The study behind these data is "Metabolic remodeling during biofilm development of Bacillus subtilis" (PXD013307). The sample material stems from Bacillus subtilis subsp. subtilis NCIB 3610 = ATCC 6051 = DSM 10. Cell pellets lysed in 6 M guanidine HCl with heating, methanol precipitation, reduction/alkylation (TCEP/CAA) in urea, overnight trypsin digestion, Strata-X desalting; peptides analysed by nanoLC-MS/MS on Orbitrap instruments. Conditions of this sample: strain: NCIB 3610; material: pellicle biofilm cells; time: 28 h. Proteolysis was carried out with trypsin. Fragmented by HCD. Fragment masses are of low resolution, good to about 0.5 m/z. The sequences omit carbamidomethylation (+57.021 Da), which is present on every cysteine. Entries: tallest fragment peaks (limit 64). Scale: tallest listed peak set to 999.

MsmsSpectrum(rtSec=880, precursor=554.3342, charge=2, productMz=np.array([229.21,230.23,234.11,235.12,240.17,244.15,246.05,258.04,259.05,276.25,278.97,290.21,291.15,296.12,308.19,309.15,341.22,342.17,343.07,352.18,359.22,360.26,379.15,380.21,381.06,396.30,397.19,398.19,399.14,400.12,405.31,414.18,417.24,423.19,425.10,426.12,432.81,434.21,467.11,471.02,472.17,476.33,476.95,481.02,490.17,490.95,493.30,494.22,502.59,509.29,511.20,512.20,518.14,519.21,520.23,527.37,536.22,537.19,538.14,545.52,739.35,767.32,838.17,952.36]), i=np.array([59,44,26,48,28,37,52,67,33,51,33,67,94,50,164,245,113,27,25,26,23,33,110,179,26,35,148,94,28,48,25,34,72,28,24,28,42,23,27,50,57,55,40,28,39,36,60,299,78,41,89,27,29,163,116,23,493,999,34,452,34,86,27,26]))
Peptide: RKADKPAPPK, probability 90%
Elemental formula: C49H86N16O13
Monoisotopic mass: 1106.6560 Da
Share of listed intensity explained: 13%
Bond coverage: 3 of 9
Source protein: Spore coat protein O (cotO, O31622)
Observed mass: 1106.654 Da
Fragment ions:
- y2, 244.15
- y3, 341.22
- y5, 509.29
- precursor-18^2, 545.52
- b7, 767.32